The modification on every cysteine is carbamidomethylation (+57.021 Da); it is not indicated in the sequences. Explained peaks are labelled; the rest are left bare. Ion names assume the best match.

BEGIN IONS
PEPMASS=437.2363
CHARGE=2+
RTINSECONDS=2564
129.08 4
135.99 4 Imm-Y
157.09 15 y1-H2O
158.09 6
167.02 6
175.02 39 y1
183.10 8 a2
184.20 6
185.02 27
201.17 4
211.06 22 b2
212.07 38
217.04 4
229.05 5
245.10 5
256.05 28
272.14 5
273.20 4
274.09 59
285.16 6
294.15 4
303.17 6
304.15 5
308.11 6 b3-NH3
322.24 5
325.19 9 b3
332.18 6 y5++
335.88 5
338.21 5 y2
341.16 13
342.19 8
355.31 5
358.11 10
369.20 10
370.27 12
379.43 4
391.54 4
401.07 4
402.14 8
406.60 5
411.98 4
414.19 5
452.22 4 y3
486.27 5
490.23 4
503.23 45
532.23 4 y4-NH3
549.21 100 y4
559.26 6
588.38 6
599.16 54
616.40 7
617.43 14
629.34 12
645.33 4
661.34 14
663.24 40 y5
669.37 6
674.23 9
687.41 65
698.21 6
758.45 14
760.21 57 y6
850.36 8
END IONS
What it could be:
1) IPNPNYR, probability 0.99
Calculated mass: 872.4505 Da | Error: +8.7 ppm | Intensity explained: 35% | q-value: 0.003 | Observed mass: 872.458 Da

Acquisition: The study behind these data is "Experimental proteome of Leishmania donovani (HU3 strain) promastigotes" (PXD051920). Species of origin: Leishmania donovani. Experimental condition: strain: HU3; material: promastigote cells; time: mid-logarithmic growth phase; medium: RPMI with 10% fetal bovine serum and hemin. Protein digestion was performed with trypsin. Analysis was carried out on LTQ Orbitrap Velos. Fragment m/z values are accurate only to about 0.5.